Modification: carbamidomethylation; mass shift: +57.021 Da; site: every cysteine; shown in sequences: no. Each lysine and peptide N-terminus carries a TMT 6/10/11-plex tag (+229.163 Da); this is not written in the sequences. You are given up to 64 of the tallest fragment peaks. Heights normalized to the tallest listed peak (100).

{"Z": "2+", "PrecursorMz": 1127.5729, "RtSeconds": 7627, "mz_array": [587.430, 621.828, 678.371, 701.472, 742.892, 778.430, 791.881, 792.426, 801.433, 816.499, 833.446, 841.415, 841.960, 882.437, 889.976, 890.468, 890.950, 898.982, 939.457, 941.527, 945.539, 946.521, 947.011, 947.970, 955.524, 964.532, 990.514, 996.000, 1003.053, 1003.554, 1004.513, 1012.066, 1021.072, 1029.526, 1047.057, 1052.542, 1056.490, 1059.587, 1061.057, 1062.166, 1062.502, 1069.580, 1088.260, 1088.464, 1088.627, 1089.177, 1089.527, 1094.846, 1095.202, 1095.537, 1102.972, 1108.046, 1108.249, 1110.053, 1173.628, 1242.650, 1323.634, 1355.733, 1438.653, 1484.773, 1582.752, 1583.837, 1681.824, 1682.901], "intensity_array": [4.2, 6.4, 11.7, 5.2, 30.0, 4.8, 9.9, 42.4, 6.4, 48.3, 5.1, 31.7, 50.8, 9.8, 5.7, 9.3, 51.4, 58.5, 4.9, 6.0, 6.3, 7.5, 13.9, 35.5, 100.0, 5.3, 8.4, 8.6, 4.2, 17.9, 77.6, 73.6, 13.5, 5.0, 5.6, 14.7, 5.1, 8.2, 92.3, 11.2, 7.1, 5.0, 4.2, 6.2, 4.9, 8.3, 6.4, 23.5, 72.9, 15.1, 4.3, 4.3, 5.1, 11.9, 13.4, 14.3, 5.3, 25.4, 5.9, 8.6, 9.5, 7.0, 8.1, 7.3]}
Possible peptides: {"KNDENNS[+79.9663]IEVVNLLD": 0.99}
Theoretical neutral mass: 2253.1296 Da
Mass error: +0.8 ppm
Explained intensity: 74%
Protein: Uncharacterized protein (PF3D7_0918700, Q8I2W6)
Organism: Plasmodium falciparum
Peptide ends: one end was not made by the enzyme
Residues whose order the peaks leave open: S7-I8
Peak assignments: y7 = 801.43 | y12 = 1438.65 | b1 = 587.43 | b2 = 701.47 | b3 = 816.50 | b4 = 945.54 | b5 = 1059.59 | b6 = 1173.63 | b9 = 1582.75 | b9++ = 791.88 | b10 = 1681.82 | b10++ = 841.42 | b11++ = 890.95 | b12++ = 947.97 | b13++ = 1004.51 | b14++ = 1061.06 | b7-H3PO4 = 1242.65 | b7-H3PO4++ = 621.83 | b8-H3PO4 = 1355.73 | b8-H3PO4++ = 678.37 | b9-H3PO4 = 1484.77 | b9-H3PO4++ = 742.89 | b10-H3PO4 = 1583.84 | b10-H3PO4++ = 792.43 | b11-H3PO4 = 1682.90 | b11-H3PO4++ = 841.96 | b11-NH3++ = 882.44 | b12-H3PO4++ = 898.98 | b12-NH3++ = 939.46 | b13-H3PO4++ = 955.52 | b13-NH3++ = 996.00 | b14-H3PO4++ = 1012.07 | b14-NH3++ = 1052.54

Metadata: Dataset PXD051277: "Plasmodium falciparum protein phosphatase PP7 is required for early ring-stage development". The biological material was derived from Plasmodium falciparum 3D7. Conditions of this sample: strain: 3D7 DiCre PP7-HA:loxP; material: schizonts (saponin-lysed parasite pellet); medium: RPMI 1640 with Albumax II in human erythrocytes; extract: SMOAC phosphopeptide enrichment, basic reversed-phase fractionation; tmt channels: vehicle (DMSO) vs rapamycin-induced PP7 disruption, 5 each; fraction: fraction 4. Digestion enzyme: trypsin. The instrument was Orbitrap Eclipse, and the fragmentation method was CID.